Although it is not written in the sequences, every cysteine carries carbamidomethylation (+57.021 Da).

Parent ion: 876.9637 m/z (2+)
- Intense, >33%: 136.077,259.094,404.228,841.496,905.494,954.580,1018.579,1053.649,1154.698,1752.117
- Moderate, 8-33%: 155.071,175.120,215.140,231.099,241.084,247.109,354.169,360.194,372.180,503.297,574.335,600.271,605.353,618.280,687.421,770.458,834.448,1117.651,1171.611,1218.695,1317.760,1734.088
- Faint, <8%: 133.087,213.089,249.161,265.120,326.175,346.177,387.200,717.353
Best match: EELYTVLAM(ox)IAVTQR
Confidence in the match: 99%
Mass error: +0.0 ppm; Source protein: Synergin gamma (SYNRG, Q9UMZ2); Residues: 353-367; Organism: Homo sapiens; Measured neutral mass: 1751.913 Da
Identified fragments:
Y immonium 136.08
y1 175.12
a2 231.10
b2-H2O 241.08
int. YT-H2O 247.11
b2 259.09
int. YT 265.12
b3-H2O 354.17
b3 372.18
y3-NH3 387.20
y3 404.23
y4 503.30
y5 574.34
b5-H2O 618.28
y6 687.42
b6-H2O 717.35
y7-CH4SO 770.46
y8-CH4SO 841.50
y8 905.49
y9-CH4SO 954.58
y9 1018.58
y10-CH4SO 1053.65
y10 1117.65
y11-CH4SO 1154.70
y11 1218.70
y12-CH4SO 1317.76

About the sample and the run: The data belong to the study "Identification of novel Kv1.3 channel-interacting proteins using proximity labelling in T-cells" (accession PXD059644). Sample organism: Homo sapiens. Conditions of this sample: strain: Jurkat clone E6-1; material: cells; medium: RPMI-1640 with 10% FBS. The enzyme used for digestion was trypsin. The instrument in this experiment was Q Exactive. Multiply charged fragments may be listed at their singly charged m/z, since the data were charge-deconvoluted.